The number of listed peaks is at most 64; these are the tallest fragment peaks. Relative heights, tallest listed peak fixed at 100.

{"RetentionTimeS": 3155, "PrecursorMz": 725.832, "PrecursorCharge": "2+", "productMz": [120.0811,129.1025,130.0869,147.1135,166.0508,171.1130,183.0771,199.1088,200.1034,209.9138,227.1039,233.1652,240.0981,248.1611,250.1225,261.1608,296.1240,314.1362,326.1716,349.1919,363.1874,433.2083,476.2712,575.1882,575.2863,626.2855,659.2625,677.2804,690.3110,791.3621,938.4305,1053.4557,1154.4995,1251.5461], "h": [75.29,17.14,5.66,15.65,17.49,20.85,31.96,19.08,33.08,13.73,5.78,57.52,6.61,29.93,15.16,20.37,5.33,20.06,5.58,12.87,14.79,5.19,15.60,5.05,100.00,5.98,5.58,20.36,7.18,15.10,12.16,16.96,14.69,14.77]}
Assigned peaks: {"y1 +K": 147.1135, "y2 +C": 250.1225, "y3 +V": 349.1919, "y5 +PE": 575.2863, "y6 +D": 690.3110, "y7 +T": 791.3621, "y8 +F": 938.4305, "y9 +D": 1053.4557, "y10 +T": 1154.4995, "y11 +P": 1251.5461, "y11^2": 626.2855, "b2 +AQ": 200.1034, "y1-H2O": 129.1025, "y1-NH3": 130.0869, "b2-NH3": 183.0771, "int PT-CO": 171.1130, "int PT": 199.1088, "int PE": 227.1039, "int PTD-H2O": 296.1240, "int PTD": 314.1362, "int PEV": 326.1716, "int PTDFTD": 677.2804, "imm. F": 120.0811}
Candidate peptides:
* AQPTDFTDPEVCK, almost certain, 99%
Modified residues: none; Theoretical neutral mass: 1449.6446 Da; Explained intensity: 72%; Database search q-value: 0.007; Taxon: Toxoplasma gondii; Measured neutral mass: 1449.649 Da; Stretches of unproven order: A1-Q2, P9-E10

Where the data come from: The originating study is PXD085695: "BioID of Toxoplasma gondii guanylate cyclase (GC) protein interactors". Source species: Toxoplasma gondii RH. The study looks for proteins that interact with the Toxoplasma gondii guanylate cyclase (GC) complex using BioID proximity labeling. Tachyzoites expressing endogenously tagged GC-BirA-3HA and parental untagged tachyzoites were labeled with biotin, and biotinylated proteins were captured on streptavidin beads and identified by LC-MS/MS, with two biological replicates per line. Sample conditions: strain: RH; material: tachyzoites (purified from human foreskin fibroblasts); treatment: biotin 160 µM; time: 18 h; medium: D10 medium on human foreskin fibroblasts; extract: streptavidin pull-down of biotinylated proteins, on-bead trypsin digest. For digestion, trypsin was used. Measurements were performed with Q Exactive as the instrument.